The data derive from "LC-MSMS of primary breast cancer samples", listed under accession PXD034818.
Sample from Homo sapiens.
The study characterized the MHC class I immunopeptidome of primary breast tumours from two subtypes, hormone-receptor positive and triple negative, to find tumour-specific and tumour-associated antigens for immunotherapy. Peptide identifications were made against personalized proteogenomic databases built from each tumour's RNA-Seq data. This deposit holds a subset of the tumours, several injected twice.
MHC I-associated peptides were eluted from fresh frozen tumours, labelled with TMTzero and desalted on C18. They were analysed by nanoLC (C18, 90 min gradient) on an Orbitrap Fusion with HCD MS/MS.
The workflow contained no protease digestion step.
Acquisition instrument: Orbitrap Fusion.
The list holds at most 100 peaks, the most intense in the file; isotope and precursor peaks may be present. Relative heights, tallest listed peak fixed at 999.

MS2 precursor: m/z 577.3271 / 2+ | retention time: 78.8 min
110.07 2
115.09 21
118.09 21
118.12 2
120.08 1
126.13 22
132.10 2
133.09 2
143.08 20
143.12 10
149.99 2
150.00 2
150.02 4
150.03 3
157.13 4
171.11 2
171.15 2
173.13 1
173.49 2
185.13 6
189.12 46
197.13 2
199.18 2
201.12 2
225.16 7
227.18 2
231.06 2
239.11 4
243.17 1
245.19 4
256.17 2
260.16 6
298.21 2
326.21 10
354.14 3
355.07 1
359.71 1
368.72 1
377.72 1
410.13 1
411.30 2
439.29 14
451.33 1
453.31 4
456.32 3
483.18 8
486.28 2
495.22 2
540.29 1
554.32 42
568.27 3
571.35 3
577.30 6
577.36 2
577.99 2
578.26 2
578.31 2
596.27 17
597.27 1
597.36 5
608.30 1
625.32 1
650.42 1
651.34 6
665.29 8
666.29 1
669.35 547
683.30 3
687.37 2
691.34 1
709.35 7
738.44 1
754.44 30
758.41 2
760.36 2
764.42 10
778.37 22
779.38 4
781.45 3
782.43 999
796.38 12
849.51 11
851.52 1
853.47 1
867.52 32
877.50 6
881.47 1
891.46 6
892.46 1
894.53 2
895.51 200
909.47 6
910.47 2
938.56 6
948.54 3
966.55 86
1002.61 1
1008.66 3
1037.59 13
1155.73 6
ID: SAQLRAHGSKV (prob. 0.85) / anything else (prob. 0.15)
PTMs: none; Bond coverage: 4 of 10
Annotation:
mz,ion
118.09,y(1)
754.44,y(7)
377.72,y(7)^2
867.52,y(8)
764.42,b(7)
368.72,y(7)-H2O^2
849.51,y(8)-H2O
891.46,b(9)-NH3
110.07,immonium H
892.46,b(9)-NH3 iso1